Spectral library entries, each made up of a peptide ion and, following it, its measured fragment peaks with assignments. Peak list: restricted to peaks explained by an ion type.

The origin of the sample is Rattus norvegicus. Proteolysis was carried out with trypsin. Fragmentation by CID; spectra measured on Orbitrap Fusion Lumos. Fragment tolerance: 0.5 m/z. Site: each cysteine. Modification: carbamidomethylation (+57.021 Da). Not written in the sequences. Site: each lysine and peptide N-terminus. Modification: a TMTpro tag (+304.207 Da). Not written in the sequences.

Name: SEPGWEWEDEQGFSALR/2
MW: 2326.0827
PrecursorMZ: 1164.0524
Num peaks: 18
392.35 19 b1
521.40 56 b2
522.40 19 b2 isotope
650.49 12 y6
675.39 12 b4
778.46 28 y7
833.48 19 a5
861.49 22 b5
907.55 100 y8
990.54 44 b6
991.54 30 b6 isotope
1022.54 31 y9
1151.65 19 y10
1305.65 19 b8
1337.66 37 y11
1420.70 51 b9
1466.72 14 y12
1806.90 26 y15
Estimated confidence: secure, 99%